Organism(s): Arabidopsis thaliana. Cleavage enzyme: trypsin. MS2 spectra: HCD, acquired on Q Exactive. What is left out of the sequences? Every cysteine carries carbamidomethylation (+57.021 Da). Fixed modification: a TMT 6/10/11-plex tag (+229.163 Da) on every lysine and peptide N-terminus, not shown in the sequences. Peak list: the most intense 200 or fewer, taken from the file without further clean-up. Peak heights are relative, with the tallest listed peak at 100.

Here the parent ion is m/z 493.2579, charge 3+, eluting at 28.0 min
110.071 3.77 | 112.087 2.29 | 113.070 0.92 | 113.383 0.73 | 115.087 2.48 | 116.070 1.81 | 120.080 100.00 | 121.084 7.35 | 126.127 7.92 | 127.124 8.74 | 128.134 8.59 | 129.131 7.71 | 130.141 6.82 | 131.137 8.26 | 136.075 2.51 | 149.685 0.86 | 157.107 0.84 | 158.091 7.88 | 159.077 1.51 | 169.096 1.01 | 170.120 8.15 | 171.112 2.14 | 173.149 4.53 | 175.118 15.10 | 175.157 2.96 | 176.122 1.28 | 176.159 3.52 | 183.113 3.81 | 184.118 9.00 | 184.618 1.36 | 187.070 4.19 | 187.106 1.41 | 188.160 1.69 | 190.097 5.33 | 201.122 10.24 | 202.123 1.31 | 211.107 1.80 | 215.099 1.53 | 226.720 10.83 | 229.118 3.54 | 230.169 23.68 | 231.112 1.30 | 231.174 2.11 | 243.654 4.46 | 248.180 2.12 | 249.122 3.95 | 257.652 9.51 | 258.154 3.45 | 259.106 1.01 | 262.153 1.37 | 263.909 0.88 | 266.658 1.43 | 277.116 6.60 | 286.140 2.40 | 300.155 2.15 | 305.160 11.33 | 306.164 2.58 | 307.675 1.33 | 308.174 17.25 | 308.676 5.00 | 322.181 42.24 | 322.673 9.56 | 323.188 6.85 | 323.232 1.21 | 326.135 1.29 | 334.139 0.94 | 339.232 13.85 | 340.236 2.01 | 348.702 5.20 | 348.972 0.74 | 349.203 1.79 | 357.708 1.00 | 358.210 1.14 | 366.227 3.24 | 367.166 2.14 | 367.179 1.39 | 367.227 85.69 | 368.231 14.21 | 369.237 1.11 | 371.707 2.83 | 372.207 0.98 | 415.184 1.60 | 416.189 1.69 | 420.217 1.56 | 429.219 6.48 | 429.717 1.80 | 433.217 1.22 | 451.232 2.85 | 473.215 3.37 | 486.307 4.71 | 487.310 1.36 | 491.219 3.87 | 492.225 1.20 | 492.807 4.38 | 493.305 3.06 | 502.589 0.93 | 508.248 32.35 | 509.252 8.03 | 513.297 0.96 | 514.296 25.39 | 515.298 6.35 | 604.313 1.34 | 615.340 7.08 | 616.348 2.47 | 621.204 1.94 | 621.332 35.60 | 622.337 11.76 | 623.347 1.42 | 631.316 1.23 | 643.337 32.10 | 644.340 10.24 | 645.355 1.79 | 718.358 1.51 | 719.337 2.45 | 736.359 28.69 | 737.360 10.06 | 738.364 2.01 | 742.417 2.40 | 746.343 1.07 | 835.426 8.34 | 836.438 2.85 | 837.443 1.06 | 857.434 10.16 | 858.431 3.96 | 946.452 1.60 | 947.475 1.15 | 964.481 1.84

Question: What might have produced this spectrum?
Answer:
1. HFEVDLGEFR | confident

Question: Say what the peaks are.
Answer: imm(F) 120.080; b1 367.227; y5 621.332; y4 508.248; b3 643.337; y6 736.359; b2 514.296; cleaved tag 230.169; y1 175.118; b1 13C 368.231; a1 339.232; y5 13C 622.337; y2-NH3 305.160; EV-CO internal 201.122; b3 13C 644.340; b5 857.434; y6 13C 737.360; b2++ 257.652; b1++ 184.118; reporter ion 127.124; reporter ion 128.134; y7 835.426; reporter ion 131.137; y4 13C 509.252; reporter ion 126.127; y1-NH3 158.091; reporter ion 129.131; imm(F) 13C 121.084; a3 615.340; reporter ion 130.141; FE internal 277.116; b5++ 429.219; b2 13C 515.298; GE internal 187.070; b5 13C 858.431; FE-CO internal 249.122; y4-NH3 491.219; imm(H) 110.071; EV internal 229.118; b2++ 13C 258.154; y7 13C 836.438; y3 451.232; b4++ 371.707; y2-NH3 13C 306.164; a3 13C 616.348; y6-NH3 719.337; DLG internal 286.140; imm(R-NH3) 112.087; LGE internal 300.155; LG internal 171.112; cleaved tag 13C 231.174; a1 13C 340.236; y6 13C2 738.364; EV-H2O internal 211.107; b5++ 13C 429.717; y8-H2O 946.452; DLGE internal 415.184; b5-H2O++ 420.217; VD internal 215.099; GE-CO internal 159.077; y5 13C2 623.347; VD-CO internal 187.106; b1++ 13C 184.618; EV-CO internal 13C 202.123; y1 13C 176.122; y3-H2O 433.217; y4-NH3 13C 492.225; b1 13C2 369.237; y7 13C2 837.443; FE-H2O internal 259.106; b4++ 13C 372.207; GEF internal 334.139; y1-H2O 157.107

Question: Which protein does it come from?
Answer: Delta(24)-sterol reductase (DIM, Q39085), residues 107 to 116.